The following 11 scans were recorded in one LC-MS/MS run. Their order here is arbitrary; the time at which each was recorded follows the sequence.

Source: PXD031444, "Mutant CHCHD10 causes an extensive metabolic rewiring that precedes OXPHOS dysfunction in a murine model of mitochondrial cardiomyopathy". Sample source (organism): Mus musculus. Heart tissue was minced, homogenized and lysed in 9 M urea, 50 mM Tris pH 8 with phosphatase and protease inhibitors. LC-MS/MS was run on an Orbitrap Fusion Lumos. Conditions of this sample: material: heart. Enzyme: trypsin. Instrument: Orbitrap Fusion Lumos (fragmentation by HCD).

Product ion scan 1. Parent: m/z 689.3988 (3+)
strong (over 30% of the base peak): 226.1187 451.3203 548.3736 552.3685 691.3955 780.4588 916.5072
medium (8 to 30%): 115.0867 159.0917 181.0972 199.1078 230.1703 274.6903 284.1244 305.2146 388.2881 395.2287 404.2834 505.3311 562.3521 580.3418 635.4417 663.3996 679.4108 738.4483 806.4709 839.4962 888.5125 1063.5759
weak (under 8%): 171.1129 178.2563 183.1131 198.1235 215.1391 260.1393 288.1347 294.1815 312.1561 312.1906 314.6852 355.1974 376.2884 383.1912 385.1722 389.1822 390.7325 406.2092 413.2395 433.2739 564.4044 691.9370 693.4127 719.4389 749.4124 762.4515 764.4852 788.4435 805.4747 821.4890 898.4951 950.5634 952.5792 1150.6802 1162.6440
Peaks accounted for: 451.3203: y(1); 552.3685: y(2); 738.4483: y(3); 839.4962: y(4); 952.5792: y(5); 1150.6802: y(7); 404.2834: b(1); 505.3311: b(2); 562.3521: b(3); 691.3955: b(4); 788.4435: b(5); 916.5072: b(6); 821.4890: y(4)-H2O; 898.4951: b(6)-H2O; 376.2884: a(1); 663.3996: a(4); 888.5125: a(6); 171.1129: internal PT-CO; 181.0972: internal PT-H2O; 198.1235: internal PQ-CO; 199.1078: internal PT; 215.1391: internal TI; 226.1187: internal PQ; 260.1393: internal TW-CO; 284.1244: internal GEP; 288.1347: internal TW; 294.1815: internal PTI-H2O; 312.1906: internal PTI; 385.1722: internal TGEP; 389.1822: internal TWT; 413.2395: internal PTIT; 159.0917: immonium W; 305.2146: whole tag
Rank 1: [TMTpro]-VTGEPQPTITWTK[TMTpro] - firm
Eluted at 63.2 min

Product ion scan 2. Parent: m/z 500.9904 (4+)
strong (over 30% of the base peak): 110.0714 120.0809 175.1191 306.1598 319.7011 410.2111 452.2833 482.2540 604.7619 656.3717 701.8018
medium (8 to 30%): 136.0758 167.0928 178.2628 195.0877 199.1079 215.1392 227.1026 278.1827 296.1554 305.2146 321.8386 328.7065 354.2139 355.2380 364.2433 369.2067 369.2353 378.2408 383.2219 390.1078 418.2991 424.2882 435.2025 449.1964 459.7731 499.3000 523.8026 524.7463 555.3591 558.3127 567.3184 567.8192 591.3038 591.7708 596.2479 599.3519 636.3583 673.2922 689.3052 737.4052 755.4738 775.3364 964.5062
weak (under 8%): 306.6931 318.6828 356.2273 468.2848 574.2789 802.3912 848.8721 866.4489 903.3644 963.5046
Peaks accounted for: 175.1191: y(1); 306.1598: y(2); 435.2025: y(3); 591.3038: y(4); 296.1554: y(4)++; 410.2111: y(6)++; 524.7463: y(8)++; 604.7619: y(9)++; 673.2922: y(10)++; 449.1964: y(10)+++; 701.8018: y(11)++; 775.3364: y(12)++; 452.2833: b(1); 599.3519: b(2); 656.3717: b(3); 591.7708: b(7)++; 574.2789: y(4)-NH3; 689.3052: y(5)-NH3; 802.3912: y(6)-NH3; 596.2479: y(9)-NH3++; 424.2882: a(1); 167.0928: internal GH-CO; 195.0877: internal GH; 390.1078: internal C[Carbamidomethyl]ND; 110.0714: immonium H; 120.0809: immonium F; 305.2146: whole tag
Rank 1: [TMTpro]-FFGHC[Carbamidomethyl]NDLDREMR - firm
Eluted at 45.1 min

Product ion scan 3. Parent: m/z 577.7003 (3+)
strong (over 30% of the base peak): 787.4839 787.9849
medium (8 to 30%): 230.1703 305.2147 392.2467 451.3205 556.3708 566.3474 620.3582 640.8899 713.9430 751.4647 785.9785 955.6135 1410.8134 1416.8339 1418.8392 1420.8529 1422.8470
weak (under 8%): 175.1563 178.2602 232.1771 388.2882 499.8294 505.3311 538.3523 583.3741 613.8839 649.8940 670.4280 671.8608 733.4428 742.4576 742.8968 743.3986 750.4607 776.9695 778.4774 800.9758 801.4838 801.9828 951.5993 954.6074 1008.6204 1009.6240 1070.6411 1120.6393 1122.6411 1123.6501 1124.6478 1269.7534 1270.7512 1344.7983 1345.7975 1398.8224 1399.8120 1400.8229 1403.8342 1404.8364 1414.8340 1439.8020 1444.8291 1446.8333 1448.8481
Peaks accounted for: 451.3205: y(1); 566.3474: y(2); 499.8294: y(3)++; 556.3708: y(4)++; 613.8839: y(5)++; 670.4280: y(6)++; 392.2467: b(1); 505.3311: b(2); 620.3582: b(3); 733.4428: b(4); 583.3741: b(5)++; 640.8899: b(6)++; 305.2147: whole tag
Rank 1: [TMTpro]-SIDLK[TMTpro]DK[TMTpro] - firm
Eluted at 45.1 min

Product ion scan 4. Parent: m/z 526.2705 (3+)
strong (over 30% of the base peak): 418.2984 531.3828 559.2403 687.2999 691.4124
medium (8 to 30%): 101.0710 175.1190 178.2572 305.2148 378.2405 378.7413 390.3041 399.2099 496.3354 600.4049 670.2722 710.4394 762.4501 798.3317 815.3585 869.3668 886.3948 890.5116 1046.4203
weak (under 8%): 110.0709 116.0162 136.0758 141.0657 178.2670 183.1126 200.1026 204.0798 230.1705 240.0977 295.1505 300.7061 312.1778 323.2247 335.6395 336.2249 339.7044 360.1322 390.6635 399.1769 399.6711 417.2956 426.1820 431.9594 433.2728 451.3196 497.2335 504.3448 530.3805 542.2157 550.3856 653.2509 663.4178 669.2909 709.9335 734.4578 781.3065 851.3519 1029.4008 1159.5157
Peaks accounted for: 175.1190: y(1); 312.1778: y(2); 399.2099: y(3); 559.2403: y(4); 687.2999: y(5); 815.3585: y(6); 886.3948: y(7); 1046.4203: y(8); 1159.5157: y(9); 418.2984: b(1); 531.3828: b(2); 691.4124: b(3); 762.4501: b(4); 890.5116: b(5); 295.1505: y(2)-NH3; 542.2157: y(4)-NH3; 669.2909: y(5)-H2O; 670.2722: y(5)-NH3; 335.6395: y(5)-NH3++; 798.3317: y(6)-NH3; 399.1769: y(6)-H2O++; 399.6711: y(6)-NH3++; 869.3668: y(7)-NH3; 1029.4008: y(8)-NH3; 390.3041: a(1); 663.4178: a(3); 734.4578: a(4); 200.1026: internal AQ; 360.1322: internal C[Carbamidomethyl]AQ; 101.0710: immonium Q; 110.0709: immonium H; 305.2148: whole tag
Rank 1: [TMTpro]-IIC[Carbamidomethyl]AQQC[Carbamidomethyl]SHR - firm
Eluted at 20.9 min

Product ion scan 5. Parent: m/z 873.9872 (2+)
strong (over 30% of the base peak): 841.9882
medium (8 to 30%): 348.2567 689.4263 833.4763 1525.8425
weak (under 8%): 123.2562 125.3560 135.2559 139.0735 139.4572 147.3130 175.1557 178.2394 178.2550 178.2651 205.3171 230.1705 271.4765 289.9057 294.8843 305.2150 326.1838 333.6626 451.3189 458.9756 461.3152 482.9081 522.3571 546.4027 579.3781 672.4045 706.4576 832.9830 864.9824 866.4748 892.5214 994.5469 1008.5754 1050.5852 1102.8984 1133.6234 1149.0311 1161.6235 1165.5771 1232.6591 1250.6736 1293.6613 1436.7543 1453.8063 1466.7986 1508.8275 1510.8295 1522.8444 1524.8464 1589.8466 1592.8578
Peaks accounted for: 451.3189: y(1); 522.3571: y(2); 461.3152: b(1); 689.4263: b(3); 833.4763: b(5); 994.5469: y(8)-CH4SO; 672.4045: b(3)-NH3; 1161.6235: b(9)-CH4SO; 1232.6591: b(10)-CH4SO; 546.4027: a(2); 841.9882: p-CH4SO++; 864.9824: p-H2O++; 305.2150: whole tag
Rank 1: [TMTpro]-RLDSGSASM[Oxidation]AK[TMTpro] - firm
Eluted at 18.2 min

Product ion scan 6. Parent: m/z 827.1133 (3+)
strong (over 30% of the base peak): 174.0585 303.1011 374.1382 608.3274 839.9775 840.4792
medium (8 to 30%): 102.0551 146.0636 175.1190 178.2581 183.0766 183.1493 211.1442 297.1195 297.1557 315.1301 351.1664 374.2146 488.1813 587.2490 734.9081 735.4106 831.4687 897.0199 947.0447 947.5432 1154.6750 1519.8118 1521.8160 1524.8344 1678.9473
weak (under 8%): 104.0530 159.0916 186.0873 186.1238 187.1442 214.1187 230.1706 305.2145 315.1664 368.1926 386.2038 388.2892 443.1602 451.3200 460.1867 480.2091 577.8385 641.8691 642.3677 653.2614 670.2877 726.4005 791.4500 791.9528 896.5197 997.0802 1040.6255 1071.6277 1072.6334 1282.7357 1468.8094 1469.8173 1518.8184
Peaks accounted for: 175.1190: y(1); 374.2146: y(4); 608.3274: y(6); 1040.6255: y(7); 1154.6750: y(8); 577.8385: y(8)++; 1282.7357: y(9); 641.8691: y(9)++; 1468.8094: y(10); 734.9081: y(10)++; 791.4500: y(11)++; 1678.9473: y(12); 839.9775: y(12)++; 896.5197: y(13)++; 947.0447: y(14)++; 174.0585: b(1); 303.1011: b(2); 374.1382: b(3); 488.1813: b(4); 587.2490: b(5); 726.4005: y(10)-NH3++; 831.4687: y(12)-NH3++; 670.2877: b(6)-H2O; 146.0636: a(1); 460.1867: a(4); 183.1493: internal IP-CO; 186.0873: internal AN; 186.1238: internal NV-CO; 211.1442: internal IP; 214.1187: internal NV; 297.1195: internal EAN-H2O; 297.1557: internal NVT-H2O; 315.1301: internal EAN; 315.1664: internal NVT; 386.2038: internal ANVT; 1071.6277: internal PIWQNK[TMTpro]; 102.0551: immonium E; 104.0530: immonium M; 159.0916: immonium W; 305.2145: whole tag; 642.3677: y(9)++ isotope; 735.4106: y(10)++ isotope; 791.9528: y(11)++ isotope; 840.4792: y(12)++ isotope; 897.0199: y(13)++ isotope; 947.5432: y(14)++ isotope; 1072.6334: internal PIWQNK[TMTpro] isotope; 1469.8173: y(10) isotope
Rank 1: [Acetyl]-MEANVTIPIWQNK[TMTpro]PHGAAR - firm
Eluted at 68.9 min

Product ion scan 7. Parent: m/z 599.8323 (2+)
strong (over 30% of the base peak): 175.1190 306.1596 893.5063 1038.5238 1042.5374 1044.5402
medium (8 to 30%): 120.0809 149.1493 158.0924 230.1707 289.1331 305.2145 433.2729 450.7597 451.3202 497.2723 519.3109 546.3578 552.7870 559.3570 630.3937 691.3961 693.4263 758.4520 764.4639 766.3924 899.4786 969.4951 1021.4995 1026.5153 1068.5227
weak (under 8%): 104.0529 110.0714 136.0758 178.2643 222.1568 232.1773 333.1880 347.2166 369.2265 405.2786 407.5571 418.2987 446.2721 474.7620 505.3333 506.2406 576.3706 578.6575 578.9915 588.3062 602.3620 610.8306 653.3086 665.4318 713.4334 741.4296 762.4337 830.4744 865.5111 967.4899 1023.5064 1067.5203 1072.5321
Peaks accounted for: 175.1190: y(1); 306.1596: y(2); 506.2406: y(4); 653.3086: y(5); 766.3924: y(6); 433.2729: b(1); 546.3578: b(2); 693.4263: b(3); 764.4639: b(4); 893.5063: b(5); 158.0924: y(1)-NH3; 289.1331: y(2)-NH3; 405.2786: a(1); 665.4318: a(3); 865.5111: a(5); 104.0529: immonium M; 120.0809: immonium F; 305.2145: whole tag
Rank 1: [TMTpro]-QLFAEMR - firm
Eluted at 55.9 min

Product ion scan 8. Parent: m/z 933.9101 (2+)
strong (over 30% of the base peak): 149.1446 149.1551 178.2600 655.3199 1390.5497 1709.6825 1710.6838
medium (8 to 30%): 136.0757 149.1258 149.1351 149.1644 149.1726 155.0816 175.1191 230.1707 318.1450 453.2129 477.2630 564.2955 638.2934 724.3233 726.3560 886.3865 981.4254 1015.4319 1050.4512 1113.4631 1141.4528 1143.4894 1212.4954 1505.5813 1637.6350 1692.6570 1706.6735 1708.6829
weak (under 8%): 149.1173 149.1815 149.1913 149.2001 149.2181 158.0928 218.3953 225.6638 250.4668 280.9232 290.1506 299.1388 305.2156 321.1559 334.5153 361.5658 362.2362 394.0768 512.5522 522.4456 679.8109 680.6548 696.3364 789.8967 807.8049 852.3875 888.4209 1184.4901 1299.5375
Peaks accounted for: 175.1191: y(1); 655.3199: y(5); 726.3560: y(6); 886.3865: y(7); 1015.4319: y(8); 1143.4894: y(9); 1390.5497: y(11); 1505.5813: y(12); 362.2362: b(1); 477.2630: b(2); 564.2955: b(3); 724.3233: b(4); 852.3875: b(5); 981.4254: b(6); 1141.4528: b(7); 1212.4954: b(8); 158.0928: y(1)-NH3; 321.1559: y(2)-NH3; 638.2934: y(5)-NH3; 1113.4631: a(7); 318.1450: internal PGY; 136.0757: immonium Y; 305.2156: whole tag
Rank 1: [TMTpro]-GDSC[Carbamidomethyl]QEC[Carbamidomethyl]APGYYR - firm
Eluted at 21.6 min

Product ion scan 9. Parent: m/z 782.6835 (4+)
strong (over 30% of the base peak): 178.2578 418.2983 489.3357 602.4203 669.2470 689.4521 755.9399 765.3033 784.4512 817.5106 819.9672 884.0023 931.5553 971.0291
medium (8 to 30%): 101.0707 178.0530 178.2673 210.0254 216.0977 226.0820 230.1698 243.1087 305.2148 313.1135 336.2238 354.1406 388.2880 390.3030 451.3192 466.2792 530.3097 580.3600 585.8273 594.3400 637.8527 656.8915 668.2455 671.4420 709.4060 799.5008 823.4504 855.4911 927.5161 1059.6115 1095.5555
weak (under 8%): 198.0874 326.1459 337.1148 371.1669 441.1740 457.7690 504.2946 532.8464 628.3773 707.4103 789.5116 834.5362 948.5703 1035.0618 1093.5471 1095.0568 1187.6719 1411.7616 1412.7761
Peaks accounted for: 451.3192: y(1); 580.3600: y(2); 709.4060: y(3); 823.4504: y(4); 628.3773: y(5)++; 656.8915: y(6)++; 707.4103: y(7)++; 755.9399: y(8)++; 504.2946: y(8)+++; 784.4512: y(9)++; 819.9672: y(10)++; 855.4911: y(11)++; 884.0023: y(12)++; 927.5161: y(13)++; 971.0291: y(14)++; 1035.0618: y(15)++; 418.2983: b(1); 489.3357: b(2); 602.4203: b(3); 689.4521: b(4); 817.5106: b(5); 931.5553: b(6); 1059.6115: b(7); 1187.6719: b(8); 671.4420: b(4)-H2O; 799.5008: b(5)-H2O; 390.3030: a(1); 789.5116: a(5); 198.0874: internal SQ-H2O; 216.0977: internal SQ; 243.1087: internal QN; 371.1669: internal QNQ; 101.0707: immonium Q; 305.2148: whole tag
Rank 1: [TMTpro]-LALSQNQQSSGAAGPTGK[TMTpro]NEEK[TMTpro] - firm
Eluted at 40.7 min

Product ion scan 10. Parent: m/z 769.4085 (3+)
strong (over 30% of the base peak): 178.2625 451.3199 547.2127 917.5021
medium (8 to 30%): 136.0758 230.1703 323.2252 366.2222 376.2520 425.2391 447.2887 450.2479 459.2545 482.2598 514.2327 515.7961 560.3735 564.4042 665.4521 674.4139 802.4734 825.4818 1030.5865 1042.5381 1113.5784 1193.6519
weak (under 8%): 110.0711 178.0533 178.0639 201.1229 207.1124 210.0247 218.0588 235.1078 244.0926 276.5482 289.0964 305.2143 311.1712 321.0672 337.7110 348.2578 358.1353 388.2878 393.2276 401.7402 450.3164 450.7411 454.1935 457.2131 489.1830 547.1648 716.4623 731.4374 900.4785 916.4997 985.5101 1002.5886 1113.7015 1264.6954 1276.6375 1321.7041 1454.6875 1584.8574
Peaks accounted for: 451.3199: y(1); 564.4042: y(2); 665.4521: y(3); 825.4818: y(4); 985.5101: y(5); 1042.5381: y(6); 1113.5784: y(7); 1276.6375: y(8); 376.2520: b(1); 447.2887: b(2); 560.3735: b(3); 674.4139: b(4); 731.4374: b(5); 802.4734: b(6); 917.5021: b(7); 1030.5865: b(8); 1193.6519: b(9); 1264.6954: b(10); 1321.7041: b(11); 900.4785: b(7)-NH3; 348.2578: a(1); 1002.5886: a(8); 207.1124: internal YA-CO; 218.0588: internal GC[Carbamidomethyl]; 235.1078: internal YA; 244.0926: internal GAD; 289.0964: internal AGC[Carbamidomethyl]; 321.0672: internal C[Carbamidomethyl]C[Carbamidomethyl]; 358.1353: internal NGAD; 136.0758: immonium Y; 305.2143: whole tag
Rank 1: [TMTpro]-AALNGADIYAGC[Carbamidomethyl]C[Carbamidomethyl]TLK[TMTpro] - firm
Eluted at 63.1 min

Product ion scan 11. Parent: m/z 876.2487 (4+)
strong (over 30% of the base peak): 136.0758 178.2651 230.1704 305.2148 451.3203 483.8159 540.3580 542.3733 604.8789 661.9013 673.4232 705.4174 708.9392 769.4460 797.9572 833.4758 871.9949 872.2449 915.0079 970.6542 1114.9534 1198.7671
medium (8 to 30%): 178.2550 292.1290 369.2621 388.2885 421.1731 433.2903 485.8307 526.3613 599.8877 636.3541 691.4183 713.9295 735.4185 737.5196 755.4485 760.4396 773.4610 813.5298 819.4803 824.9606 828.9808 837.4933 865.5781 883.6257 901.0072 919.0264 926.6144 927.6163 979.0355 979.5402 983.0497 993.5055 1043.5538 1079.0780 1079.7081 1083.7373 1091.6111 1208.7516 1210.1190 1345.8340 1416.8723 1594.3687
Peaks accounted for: 451.3203: y(1); 883.6257: y(2); 970.6542: y(3); 485.8307: y(3)++; 1083.7373: y(4); 542.3733: y(4)++; 1198.7671: y(5); 599.8877: y(5)++; 1345.8340: y(6); 673.4232: y(6)++; 1416.8723: y(7); 708.9392: y(7)++; 773.4610: y(8)++; 837.4933: y(9)++; 919.0264: y(10)++; 983.0497: y(12)++; 737.5196: b(1); 369.2621: b(1)++; 865.5781: b(2); 433.2903: b(2)++; 483.8159: b(3)++; 1079.7081: b(4); 540.3580: b(4)++; 1208.7516: b(5); 604.8789: b(5)++; 661.9013: b(6)++; 705.4174: b(7)++; 769.4460: b(8)++; 797.9572: b(9)++; 833.4758: b(10)++; 915.0079: b(11)++; 979.0355: b(12)++; 1043.5538: b(13)++; 1079.0780: b(14)++; 1210.1190: b(16)++; 828.9808: y(9)-NH3++; 760.4396: b(8)-H2O++; 824.9606: b(10)-NH3++; 871.9949: p-NH3++++; 292.1290: internal YQ; 421.1731: internal YQE; 136.0758: immonium Y; 305.2148: whole tag; 872.2449: p-NH3++++ isotope; 979.5402: b(12)++ isotope
Rank 1: [TMTpro]-K[TMTpro]QTIENSQGAYQEAFDISK[TMTpro]K[TMTpro] - firm
Eluted at 60.6 min